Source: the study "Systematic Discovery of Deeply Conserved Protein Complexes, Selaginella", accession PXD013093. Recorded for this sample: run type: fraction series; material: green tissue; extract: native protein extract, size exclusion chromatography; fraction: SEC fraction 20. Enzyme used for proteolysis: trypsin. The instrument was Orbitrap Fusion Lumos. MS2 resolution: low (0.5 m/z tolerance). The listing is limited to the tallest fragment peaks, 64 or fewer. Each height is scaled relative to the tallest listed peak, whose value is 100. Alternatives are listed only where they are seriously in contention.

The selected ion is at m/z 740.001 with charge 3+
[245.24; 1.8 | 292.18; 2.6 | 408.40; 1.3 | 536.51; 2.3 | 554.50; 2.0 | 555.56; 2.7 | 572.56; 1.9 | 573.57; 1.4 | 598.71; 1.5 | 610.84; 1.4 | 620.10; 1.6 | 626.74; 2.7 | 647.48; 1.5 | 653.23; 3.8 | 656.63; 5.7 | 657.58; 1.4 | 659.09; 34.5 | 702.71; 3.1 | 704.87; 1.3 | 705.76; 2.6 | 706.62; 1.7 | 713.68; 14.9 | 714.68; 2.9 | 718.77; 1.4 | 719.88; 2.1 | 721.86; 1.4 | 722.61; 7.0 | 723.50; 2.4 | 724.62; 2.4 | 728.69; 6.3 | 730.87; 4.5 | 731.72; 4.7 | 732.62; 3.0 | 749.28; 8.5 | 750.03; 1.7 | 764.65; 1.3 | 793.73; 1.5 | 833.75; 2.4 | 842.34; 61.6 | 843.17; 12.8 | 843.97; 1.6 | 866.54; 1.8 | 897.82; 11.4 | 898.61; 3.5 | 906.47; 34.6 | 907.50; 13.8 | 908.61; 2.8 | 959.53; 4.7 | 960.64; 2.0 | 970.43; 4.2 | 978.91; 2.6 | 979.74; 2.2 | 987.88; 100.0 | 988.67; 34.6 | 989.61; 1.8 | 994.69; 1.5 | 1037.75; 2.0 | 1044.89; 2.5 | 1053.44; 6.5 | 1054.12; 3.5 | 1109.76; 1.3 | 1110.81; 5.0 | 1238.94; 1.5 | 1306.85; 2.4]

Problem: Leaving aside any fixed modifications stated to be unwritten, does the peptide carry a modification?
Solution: None.

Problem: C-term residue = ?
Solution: The residue is lysine (K).

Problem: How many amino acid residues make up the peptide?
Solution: Residue count: 18.

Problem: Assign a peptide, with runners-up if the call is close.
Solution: LMYQWANSDDDDSRLNFK
Confidence in the match: 99%

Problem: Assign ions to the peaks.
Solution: y16²⁺ 987.88, y14²⁺ 842.34, y16³⁺ 659.09, y12²⁺ 713.68, b15-NH3²⁺ or y15-NH3²⁺ 897.82, y13²⁺ 749.28, y11²⁺ 656.63